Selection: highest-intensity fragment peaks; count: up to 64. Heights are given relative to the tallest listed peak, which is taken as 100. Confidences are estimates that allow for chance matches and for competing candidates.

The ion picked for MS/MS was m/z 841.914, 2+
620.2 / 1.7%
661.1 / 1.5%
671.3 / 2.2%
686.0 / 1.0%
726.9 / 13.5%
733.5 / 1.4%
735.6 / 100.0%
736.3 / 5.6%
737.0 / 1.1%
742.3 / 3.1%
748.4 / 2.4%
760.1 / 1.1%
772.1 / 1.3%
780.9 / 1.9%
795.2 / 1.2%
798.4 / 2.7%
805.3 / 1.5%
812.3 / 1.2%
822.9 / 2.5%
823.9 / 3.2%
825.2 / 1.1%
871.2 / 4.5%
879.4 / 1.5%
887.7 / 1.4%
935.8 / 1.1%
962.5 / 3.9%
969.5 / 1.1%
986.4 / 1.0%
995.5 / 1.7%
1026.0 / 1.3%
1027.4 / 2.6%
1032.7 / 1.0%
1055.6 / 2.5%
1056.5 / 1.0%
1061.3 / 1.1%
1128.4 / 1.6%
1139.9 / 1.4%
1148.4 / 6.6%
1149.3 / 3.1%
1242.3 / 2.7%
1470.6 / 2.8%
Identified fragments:
y6+: 671.3
y7+: 742.3
y8+: 871.2
y10+: 1027.4
y14+: 1470.6
y14++: 735.6
y14-H2O++: 726.9
Plausible peptides:
- VLPMNTGVEAGETAC[Carbamidomethyl]K[Label:13C(6)] (confidence 90%)
Mods: carbamidomethylation on C15 and a heavy SILAC label on K16
Elemental formula: C63[13C]6H117N19O25S2
Calculated mass: 1681.8111 Da
Share of listed intensity explained: 66%
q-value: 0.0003
Source protein: Ornithine aminotransferase, mitochondrial (Oat, P29758)
Position in protein: 136-151
Observed mass: 1681.813 Da
Residues the ladder does not order: V1-L2, P3-T6, G7-V8, G11-K16

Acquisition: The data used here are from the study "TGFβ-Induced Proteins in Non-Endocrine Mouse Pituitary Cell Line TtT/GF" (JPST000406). Sample source (organism): Mus musculus. Sample conditions: strain: TtT/GF; material: cultured cells; silac mix: vehicle (light) and SB431542 TGFβ receptor I inhibitor (heavy); fraction: fraction 5. The proteins underwent trypsin digestion. Spectra were acquired on LTQ Orbitrap. Fragment tolerance: 0.5 m/z.